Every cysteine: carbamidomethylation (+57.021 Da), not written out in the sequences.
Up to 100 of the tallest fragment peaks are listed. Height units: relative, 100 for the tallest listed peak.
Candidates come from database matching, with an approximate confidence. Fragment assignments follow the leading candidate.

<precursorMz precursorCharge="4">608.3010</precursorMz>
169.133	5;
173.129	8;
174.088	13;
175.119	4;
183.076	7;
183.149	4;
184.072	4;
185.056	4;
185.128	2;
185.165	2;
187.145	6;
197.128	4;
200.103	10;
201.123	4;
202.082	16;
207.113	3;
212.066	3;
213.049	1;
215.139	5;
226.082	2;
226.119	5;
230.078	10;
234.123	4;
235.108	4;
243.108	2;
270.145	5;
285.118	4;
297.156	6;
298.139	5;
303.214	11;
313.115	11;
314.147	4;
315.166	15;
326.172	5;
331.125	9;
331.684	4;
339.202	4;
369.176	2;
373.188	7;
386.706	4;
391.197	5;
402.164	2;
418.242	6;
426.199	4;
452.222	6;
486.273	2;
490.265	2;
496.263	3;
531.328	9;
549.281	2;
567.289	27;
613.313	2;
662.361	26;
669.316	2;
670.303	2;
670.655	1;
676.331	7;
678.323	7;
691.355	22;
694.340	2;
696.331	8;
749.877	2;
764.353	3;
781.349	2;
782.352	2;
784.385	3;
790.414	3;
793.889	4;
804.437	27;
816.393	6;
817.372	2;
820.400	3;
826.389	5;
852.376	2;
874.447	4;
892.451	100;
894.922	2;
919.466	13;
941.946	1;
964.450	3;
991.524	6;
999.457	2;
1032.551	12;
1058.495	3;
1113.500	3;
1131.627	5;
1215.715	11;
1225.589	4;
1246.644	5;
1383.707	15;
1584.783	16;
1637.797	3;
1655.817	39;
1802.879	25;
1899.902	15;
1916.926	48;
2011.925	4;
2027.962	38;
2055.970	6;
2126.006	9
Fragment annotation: 173.129 (internal-SL-CO), 174.088 (a2), 184.072 (b2-H2O), 185.056 (b2-NH3), 185.128 (internal-LA), 200.103 (internal-AQ), 201.123 (internal-SL), 202.082 (b2), 243.108 (internal-QN), 297.156 (b3-H2O), 298.139 (b3-NH3), 303.214 (y2), 314.147 (internal-AQN), 315.166 (b3), 369.176 (b4-NH3), 418.242 (y3), 531.328 (y4), 691.355 (y5), 784.385 (y13-NH3^2), 804.437 (y6), 919.466 (y7), 1032.551 (y8), 1131.627 (y9), 1246.644 (y10), 1383.707 (y11), 1584.783 (y13), 1637.797 (y14-H2O), 1655.817 (y14), 1802.879 (y15), 1916.926 (y16), 2027.962 (y17-NH3)
Candidates, best first:
1. NSLAQNFASNHDVLDLCIDRK (99%)
PTMs: only the fixed ones; Error: -0.4 ppm; Matched intensity: 47%; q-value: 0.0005; Organism: Nematostella vectensis; Order not shown by the fragments: N1-S2, A4-Q5, S9-N10, R20-K21

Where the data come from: The sample was sourced from Nematostella vectensis. The digest was prepared with trypsin. Measured on Q Exactive. Fragments with a clear isotope pattern were recalculated as singly charged ions.